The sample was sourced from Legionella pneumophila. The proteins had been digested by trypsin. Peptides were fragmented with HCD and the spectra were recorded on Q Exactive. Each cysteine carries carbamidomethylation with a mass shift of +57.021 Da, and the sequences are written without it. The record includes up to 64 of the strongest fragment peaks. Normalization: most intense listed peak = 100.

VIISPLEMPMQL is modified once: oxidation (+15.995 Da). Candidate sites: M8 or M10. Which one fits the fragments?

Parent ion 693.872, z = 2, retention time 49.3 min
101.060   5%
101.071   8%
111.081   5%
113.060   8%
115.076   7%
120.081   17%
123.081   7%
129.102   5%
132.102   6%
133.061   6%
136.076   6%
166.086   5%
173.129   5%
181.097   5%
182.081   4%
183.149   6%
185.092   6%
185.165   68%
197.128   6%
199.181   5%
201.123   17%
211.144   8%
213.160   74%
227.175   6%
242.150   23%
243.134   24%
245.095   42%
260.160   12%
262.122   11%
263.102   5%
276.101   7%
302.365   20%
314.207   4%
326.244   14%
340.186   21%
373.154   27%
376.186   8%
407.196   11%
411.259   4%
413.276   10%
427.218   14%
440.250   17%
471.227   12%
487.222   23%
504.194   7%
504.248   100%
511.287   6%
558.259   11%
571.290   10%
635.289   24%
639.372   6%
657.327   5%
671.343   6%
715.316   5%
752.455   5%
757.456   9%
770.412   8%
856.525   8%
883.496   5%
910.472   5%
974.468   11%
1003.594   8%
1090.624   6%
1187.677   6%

VIISPLEMPM(+15.99)QL, with M10 as the site. Evidence: y3 at 407.196, y4 at 504.248 and b8 at 883.496. Fits M10. Does not fit M8.

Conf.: 0.99
Marked peaks: 101.071 [Q immonium], 132.102 [y1], 173.129 [int. IS-28], 183.149 [int. PL-28], 185.092 [int. SP], 185.165 [a2], 199.181 [int. II-28], 201.123 [int. IS], 211.144 [int. PL], 213.160 [b2], 227.175 [int. II], 242.150 [y2-18], 243.134 [y2-17], 245.095 [int. PM(+15.99)], 260.160 [y2], 276.101 [int. M(+15.99)Q], 314.207 [int. IIS], 326.244 [b3], 340.186 [int. PLE], 373.154 [int. PM(+15.99)Q], 407.196 [y3], 411.259 [int. IISP], 413.276 [b4], 427.218 [int. SPLE], 440.250 [y4-64], 471.227 [int. PLEM], 487.222 [y4-17], 504.194 [int. MPM(+15.99)Q], 504.248 [y4], 571.290 [y5-64], 635.289 [y5], 715.316 [int. PLEMPM(+15.99)], 752.455 [b7], 883.496 [b8], 910.472 [y8-64], 974.468 [y8]